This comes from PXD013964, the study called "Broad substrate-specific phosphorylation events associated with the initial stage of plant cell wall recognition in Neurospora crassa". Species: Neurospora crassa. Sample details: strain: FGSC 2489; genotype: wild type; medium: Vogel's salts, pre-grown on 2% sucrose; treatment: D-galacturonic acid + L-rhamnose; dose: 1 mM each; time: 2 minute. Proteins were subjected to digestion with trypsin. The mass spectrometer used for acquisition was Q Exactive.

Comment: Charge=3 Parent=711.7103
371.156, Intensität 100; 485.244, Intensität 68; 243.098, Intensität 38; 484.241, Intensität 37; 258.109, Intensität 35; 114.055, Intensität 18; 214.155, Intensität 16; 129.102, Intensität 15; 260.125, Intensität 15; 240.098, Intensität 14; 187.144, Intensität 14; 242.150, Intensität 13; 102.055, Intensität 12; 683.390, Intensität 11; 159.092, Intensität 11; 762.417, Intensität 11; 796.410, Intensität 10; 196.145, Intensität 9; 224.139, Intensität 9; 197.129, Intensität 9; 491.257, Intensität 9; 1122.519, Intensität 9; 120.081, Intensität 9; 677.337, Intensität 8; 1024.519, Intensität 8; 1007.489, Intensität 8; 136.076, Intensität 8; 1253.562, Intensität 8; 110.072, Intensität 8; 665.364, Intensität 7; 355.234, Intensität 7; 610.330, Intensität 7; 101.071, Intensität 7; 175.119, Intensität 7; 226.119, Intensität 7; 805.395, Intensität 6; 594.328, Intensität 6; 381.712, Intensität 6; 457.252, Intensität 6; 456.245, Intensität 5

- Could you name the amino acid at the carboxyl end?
  Arginine (R).

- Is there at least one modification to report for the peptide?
  The answer is no.

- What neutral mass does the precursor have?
  Taking the proton mass 1.00728 off the m/z and then multiplying by 3 gives 2132.109 Da.

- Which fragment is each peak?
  {"y1 +R": 175.119, "y4 +SQT": 491.257, "y5 +W": 677.337, "y6 +Q": 805.395, "y8 +TT": 1007.489, "y9 +D": 1122.519, "y10 +M": 1253.562, "b2 +QL": 242.150, "b3 +I": 355.234, "b2-H2O": 224.139, "a1": 101.071, "a2": 214.155, "imm(W)": 159.092}

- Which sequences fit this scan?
  QLIVAINKMDTTQWSQTR, probability 99%

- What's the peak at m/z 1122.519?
  m/z 1122.519 represents y9, namely the last 9 residues (DTTQWSQTR), charge 1+.

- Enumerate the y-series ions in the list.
  y1, y4, y5, y6, y8, y9 and y10.

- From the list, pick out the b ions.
  b2 and b3.

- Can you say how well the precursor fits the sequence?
  +2.0 ppm, based on a calculated m/z of 711.7089.